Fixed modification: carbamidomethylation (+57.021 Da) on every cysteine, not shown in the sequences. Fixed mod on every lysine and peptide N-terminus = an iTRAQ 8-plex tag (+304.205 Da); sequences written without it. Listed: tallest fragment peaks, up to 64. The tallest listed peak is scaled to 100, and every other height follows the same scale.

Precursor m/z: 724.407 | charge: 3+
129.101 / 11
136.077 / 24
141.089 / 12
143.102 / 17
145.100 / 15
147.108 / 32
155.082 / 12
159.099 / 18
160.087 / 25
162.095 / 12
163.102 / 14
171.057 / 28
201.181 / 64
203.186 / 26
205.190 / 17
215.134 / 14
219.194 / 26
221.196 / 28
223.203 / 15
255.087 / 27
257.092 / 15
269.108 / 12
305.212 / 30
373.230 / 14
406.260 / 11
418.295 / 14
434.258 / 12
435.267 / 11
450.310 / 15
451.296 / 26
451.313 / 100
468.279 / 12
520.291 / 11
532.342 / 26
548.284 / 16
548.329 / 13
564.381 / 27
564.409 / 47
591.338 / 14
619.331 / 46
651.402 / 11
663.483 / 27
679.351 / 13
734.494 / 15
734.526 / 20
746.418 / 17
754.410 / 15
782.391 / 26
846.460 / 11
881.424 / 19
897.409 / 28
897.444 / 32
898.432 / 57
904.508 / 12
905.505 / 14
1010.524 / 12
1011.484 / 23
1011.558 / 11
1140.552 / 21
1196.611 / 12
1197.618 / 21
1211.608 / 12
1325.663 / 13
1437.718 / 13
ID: ENAYDLEANLAVLK
P(correct): 0.99
Formula: C83[13C]14H159N23[15N]2O30
Cleavages seen: 9 of 13
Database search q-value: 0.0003
Taxon: Mus musculus
Precursor neutral mass: 2170.199 Da
Identified fragments:
136.077  imm Y
305.212  whole tag
406.260  a1
434.258  b1
451.313  y1
564.409  y2
591.338  a3
619.331  b3
663.483  y3
734.494  y4
782.391  b4
897.409  b5
1010.524  b6
1437.718  b10

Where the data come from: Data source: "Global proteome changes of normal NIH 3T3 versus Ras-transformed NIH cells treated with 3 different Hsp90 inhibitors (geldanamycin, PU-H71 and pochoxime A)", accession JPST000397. The sample analysed here came from Mus musculus. Conditions of this sample: material: cultured fibroblast cells; time: 24 h treatment; medium: DMEM with 10% fetal bovine serum; mixed in run: normal NIH-3T3 and Ras-transformed NIH-3T3 cells treated with vehicle (DMSO), geldanamycin, PU-H71 or pochoxime A. The sample was digested using trypsin. The instrument used was TripleTOF 5600.